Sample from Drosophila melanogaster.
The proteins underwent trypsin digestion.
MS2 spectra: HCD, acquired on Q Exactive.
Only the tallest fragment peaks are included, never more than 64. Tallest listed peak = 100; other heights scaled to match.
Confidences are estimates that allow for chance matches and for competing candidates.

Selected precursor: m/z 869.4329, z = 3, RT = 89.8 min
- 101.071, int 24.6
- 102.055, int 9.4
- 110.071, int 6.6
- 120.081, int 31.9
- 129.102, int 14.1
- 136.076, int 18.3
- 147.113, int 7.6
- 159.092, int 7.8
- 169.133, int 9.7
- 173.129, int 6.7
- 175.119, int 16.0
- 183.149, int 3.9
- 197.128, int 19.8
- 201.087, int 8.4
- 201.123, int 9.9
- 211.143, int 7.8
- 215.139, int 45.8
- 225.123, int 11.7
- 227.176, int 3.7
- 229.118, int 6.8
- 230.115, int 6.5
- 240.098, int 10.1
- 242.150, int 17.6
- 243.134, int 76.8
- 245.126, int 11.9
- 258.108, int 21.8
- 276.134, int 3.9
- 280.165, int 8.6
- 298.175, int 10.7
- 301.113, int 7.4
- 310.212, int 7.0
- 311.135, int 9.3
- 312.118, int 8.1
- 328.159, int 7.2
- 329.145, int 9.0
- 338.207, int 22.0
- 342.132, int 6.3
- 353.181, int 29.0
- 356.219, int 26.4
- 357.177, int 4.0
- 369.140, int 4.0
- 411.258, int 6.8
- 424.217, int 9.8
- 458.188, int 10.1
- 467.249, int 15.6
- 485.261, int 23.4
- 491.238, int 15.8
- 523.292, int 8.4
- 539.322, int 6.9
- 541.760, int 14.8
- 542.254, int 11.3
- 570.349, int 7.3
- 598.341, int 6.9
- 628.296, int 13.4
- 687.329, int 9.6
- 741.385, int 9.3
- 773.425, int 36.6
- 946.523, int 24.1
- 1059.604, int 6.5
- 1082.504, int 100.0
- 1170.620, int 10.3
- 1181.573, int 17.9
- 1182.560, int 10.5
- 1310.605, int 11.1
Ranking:
  ELIEILQEAEQEVPDELHNMAR	firm
Mods: none; Chemical formula: C111H180N30O40S; Theoretical neutral mass: 2605.2694 Da; Backbone bonds with an ion: 11 of 21; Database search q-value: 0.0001; Precursor neutral mass: 2605.277 Da; Residues the ladder does not order: E1-L2, L6-Q11, P14-E16, N19-A21
Assigned peaks: y9 (1082.504), b2 (243.134), a2 (215.139), b3 (356.219), immonium Q (101.071), b4 (485.261), b3-H2O (338.207), internal-QE (258.108), internal-VP (197.128), y10 (1181.573), internal-LQ (242.150), y1 (175.119), y4 (491.238), b4-H2O (467.249), y9²⁺ (541.760), y5 (628.296), b2-H2O (225.123), y11 (1310.605), y20²⁺ (1182.560), internal-QEAE (458.188), internal-QE-H2O (240.098), internal-EV-CO (201.123), internal-VP-CO (169.133), a1 (102.055), internal-QEA-H2O (311.135), y6 (741.385), internal-QEA (329.145), internal-EA (201.087), a5 (570.349), b5 (598.341), internal-EV (229.118), immonium H (110.071), internal-QE-CO (230.115), internal-PDE (342.132), internal-QEV (357.177), internal-LI (227.176)